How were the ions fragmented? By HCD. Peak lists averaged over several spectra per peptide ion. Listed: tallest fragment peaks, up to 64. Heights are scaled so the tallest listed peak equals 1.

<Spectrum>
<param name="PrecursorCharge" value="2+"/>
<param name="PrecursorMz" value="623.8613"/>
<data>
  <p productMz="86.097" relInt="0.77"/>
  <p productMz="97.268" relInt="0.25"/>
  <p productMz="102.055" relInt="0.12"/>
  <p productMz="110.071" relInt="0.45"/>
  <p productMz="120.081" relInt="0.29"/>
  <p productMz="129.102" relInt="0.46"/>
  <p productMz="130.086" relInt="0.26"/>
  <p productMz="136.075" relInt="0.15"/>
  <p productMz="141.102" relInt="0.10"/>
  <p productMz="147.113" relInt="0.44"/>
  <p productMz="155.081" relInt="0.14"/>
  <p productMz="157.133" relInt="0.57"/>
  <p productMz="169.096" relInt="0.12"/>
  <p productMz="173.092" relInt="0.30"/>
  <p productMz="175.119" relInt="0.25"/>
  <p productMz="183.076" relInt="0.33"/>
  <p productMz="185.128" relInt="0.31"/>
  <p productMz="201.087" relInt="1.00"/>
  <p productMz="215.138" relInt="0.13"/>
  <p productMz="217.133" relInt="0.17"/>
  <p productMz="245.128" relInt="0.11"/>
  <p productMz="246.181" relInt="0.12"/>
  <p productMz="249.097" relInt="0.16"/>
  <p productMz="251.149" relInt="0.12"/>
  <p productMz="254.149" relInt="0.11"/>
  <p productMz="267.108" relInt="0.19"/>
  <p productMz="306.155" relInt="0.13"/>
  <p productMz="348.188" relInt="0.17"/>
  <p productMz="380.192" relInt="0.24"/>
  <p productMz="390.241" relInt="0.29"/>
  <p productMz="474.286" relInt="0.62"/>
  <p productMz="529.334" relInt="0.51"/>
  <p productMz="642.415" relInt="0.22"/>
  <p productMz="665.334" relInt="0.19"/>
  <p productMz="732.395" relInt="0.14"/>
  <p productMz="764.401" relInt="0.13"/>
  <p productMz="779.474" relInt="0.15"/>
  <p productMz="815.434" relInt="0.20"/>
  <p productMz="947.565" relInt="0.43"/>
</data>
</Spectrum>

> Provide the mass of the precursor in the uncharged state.
With 1.00728 as the proton mass, (m/z − 1.00728) × 2 = 1245.708 Da.

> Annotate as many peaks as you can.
[(147.113, "y1 +K"), (246.181, "y2 +V"), (529.334, "y5 +PVS"), (642.415, "y6 +L"), (779.474, "y7 +H"), (390.241, "y7^2"), (947.565, "y9 +PA"), (474.286, "y9^2"), (201.087, "b2 +EA"), (815.434, "b8"), (129.102, "y1-H2O"), (130.086, "y1-NH3"), (183.076, "b2-H2O"), (102.055, "a1"), (173.092, "a2"), (141.102, "internal PA-CO"), (169.096, "internal PA"), (251.149, "internal HL"), (306.155, "internal PAH"), (86.097, "imm(L/I)"), (110.071, "imm(H)")]

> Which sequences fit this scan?
EAVPAHLPVSVK
Confidence: 0.99
Also possible: none

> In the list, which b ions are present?
b2 and b8.

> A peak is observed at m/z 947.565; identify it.
m/z 947.565 corresponds to y9, i.e. the last 9 residues (PAHLPVSVK), charge 1+.

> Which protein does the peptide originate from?
tRNA-dihydrouridine(16) synthase (dusC, P33371), residues 128 to 139.

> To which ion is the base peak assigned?
m/z 201.087 = b2; the first 2 residues (EA), charge 1+.